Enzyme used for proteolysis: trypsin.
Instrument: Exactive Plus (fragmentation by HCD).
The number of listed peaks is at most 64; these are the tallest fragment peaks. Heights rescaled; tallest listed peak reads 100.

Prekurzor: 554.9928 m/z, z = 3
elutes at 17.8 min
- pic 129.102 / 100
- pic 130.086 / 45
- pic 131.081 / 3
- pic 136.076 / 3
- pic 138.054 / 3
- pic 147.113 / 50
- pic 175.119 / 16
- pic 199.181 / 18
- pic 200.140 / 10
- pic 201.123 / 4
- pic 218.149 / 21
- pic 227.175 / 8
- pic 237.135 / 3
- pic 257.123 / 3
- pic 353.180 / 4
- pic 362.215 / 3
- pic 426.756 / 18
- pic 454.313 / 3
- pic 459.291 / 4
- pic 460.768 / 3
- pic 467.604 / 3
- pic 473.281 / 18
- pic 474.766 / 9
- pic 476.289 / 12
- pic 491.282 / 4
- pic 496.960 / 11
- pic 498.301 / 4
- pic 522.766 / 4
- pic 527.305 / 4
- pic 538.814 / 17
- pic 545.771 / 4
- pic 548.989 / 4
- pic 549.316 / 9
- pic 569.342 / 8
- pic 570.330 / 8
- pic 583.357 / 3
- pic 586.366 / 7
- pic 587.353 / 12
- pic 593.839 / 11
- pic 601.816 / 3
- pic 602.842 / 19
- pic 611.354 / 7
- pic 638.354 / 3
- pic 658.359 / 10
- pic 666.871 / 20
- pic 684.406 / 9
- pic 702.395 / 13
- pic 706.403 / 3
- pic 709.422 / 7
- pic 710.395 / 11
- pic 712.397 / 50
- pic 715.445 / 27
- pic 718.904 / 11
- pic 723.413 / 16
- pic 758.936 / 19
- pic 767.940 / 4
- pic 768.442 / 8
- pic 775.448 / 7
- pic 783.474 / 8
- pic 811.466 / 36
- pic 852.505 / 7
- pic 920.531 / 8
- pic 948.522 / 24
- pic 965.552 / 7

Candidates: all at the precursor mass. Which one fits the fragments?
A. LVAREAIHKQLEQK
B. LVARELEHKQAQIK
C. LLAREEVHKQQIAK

Choice C (LLAREEVHKQQIAK).

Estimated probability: 0.99
Peak identities: y1-H2O at 129.102; b6 at 712.397; y1 at 147.113; y1-NH3 at 130.086; b7 at 811.466; y6 at 715.445; b8 at 948.522; y2 at 218.149; b11(2+) at 666.871; b13(2+) at 758.936; b10(2+) at 602.842; y7(2+) at 426.756; a2 at 199.181; b9(2+) at 538.814; b12(2+) at 723.413; y8(2+) at 476.289; y5 at 587.353; y12(2+) at 718.904; b10-H2O(2+) at 593.839; y2-H2O at 200.140; b11-NH3(2+) at 658.359; a6 at 684.406; p-NH3(3+) at 549.316; b8(2+) at 474.766; a7 at 783.474; b2 at 227.175; a8 at 920.531; y7 at 852.505; y13(2+) at 775.448; p-H2O(3+) at 548.989; y4 at 459.291; y2-NH3 at 201.123; internal KQQI at 498.301; internal QQ at 257.123; internal VH at 237.135; b4 at 454.313; b5 at 583.357